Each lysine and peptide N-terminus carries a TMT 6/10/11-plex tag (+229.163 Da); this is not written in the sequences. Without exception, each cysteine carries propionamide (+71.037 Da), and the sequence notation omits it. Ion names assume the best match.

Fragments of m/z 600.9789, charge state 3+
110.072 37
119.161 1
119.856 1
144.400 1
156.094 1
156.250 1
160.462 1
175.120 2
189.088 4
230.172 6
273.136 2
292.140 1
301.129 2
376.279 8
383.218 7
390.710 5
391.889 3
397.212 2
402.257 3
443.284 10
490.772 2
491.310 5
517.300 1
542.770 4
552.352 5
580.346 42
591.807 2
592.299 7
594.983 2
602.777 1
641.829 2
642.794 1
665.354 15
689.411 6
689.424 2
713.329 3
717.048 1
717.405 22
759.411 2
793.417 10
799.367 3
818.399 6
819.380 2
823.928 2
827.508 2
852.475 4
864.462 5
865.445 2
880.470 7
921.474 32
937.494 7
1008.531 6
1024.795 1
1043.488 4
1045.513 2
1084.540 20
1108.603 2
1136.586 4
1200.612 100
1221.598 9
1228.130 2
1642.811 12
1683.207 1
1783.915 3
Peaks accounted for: 376.279: y1 | 491.310: y2 | 665.354: y3 | 793.417: y4 | 397.212: y4 2+ | 921.474: y6 | 1084.540: y7 | 542.770: y7 2+ | 1221.598: y8 | 443.284: b3 | 580.346: b4 | 717.405: b5 | 880.470: b6 | 937.494: b7 | 1008.531: b8 | 1136.586: b9 | 713.329: b11 2+ | 552.352: a4 | 689.411: a5 | 852.475: a6 | 594.983: parent-H2O 3+ | 110.072: immonium H | 230.172: whole tag
Best hit: AAAHHYGAQCDK
Confidence in the match: almost certain
Precursor mass error: +0.3 ppm
Bond coverage: 9 of 11
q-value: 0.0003
Observed mass: 1799.915 Da
Residues whose order the peaks leave open: A1-A3

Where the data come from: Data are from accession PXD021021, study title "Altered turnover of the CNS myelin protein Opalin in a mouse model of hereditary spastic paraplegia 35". This one is from Mus musculus. The sample: material: brain myelin; mixed conditions: wild type and FA2H knockout at 6, 13 and 17 months. The proteins underwent trypsin digestion. The measurements were made on LTQ Orbitrap Velos. Multiply charged fragments may be listed at their singly charged m/z, since the data were charge-deconvoluted.